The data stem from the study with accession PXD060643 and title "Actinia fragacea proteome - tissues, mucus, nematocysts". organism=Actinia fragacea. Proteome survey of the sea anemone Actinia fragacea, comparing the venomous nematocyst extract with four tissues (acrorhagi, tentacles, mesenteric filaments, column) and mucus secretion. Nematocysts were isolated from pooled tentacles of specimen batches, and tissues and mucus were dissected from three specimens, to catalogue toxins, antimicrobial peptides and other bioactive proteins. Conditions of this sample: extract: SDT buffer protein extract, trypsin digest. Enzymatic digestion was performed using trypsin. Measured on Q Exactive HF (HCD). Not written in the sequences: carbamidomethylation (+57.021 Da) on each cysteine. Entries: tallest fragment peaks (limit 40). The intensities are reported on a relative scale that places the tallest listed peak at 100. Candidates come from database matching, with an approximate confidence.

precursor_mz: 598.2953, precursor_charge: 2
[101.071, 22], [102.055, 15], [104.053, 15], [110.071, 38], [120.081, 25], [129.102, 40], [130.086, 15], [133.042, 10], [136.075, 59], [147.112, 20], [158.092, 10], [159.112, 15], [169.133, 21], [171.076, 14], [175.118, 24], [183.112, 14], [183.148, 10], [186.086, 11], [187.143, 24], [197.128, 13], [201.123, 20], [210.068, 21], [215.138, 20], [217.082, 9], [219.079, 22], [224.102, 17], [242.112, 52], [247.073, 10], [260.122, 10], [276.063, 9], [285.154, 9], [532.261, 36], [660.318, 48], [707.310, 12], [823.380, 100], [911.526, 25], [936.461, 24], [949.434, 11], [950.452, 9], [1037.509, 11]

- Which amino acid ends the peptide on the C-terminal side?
  Arginine, symbol R.

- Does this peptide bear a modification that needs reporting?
  Negative.

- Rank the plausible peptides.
  1. GTTLYQWNGR (almost certain)

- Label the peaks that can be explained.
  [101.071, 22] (imm(Q)), [102.055, 15] (n/a), [104.053, 15] (n/a), [110.071, 38] (n/a), [120.081, 25] (n/a), [129.102, 40] (n/a), [130.086, 15] (n/a), [133.042, 10] (n/a), [136.075, 59] (imm(Y)), [147.112, 20] (n/a), [158.092, 10] (y1-NH3+), [159.112, 15] (n/a), [169.133, 21] (n/a), [171.076, 14] (n/a), [175.118, 24] (y1+), [183.112, 14] (n/a), [183.148, 10] (n/a), [186.086, 11] (n/a), [187.143, 24] (internal-TL-CO), [197.128, 13] (internal-TL-H2O), [201.123, 20] (n/a), [210.068, 21] (n/a), [215.138, 20] (internal-TL), [217.082, 9] (n/a), [219.079, 22] (n/a), [224.102, 17] (n/a), [242.112, 52] (b3-H2O+), [247.073, 10] (n/a), [260.122, 10] (b3+), [276.063, 9] (n/a), [285.154, 9] (n/a), [532.261, 36] (y4+), [660.318, 48] (y5+), [707.310, 12] (n/a), [823.380, 100] (y6+), [911.526, 25] (n/a), [936.461, 24] (y7+), [949.434, 11] (n/a), [950.452, 9] (n/a), [1037.509, 11] (y8+)

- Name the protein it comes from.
  Gelsolin-like protein 1 (LOC116300248, A0A6P8IA26, Actinia tenebrosa), residues 203 to 212.

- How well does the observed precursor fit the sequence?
  Referenced to the computed m/z of 598.2964, the error is -1.8 ppm.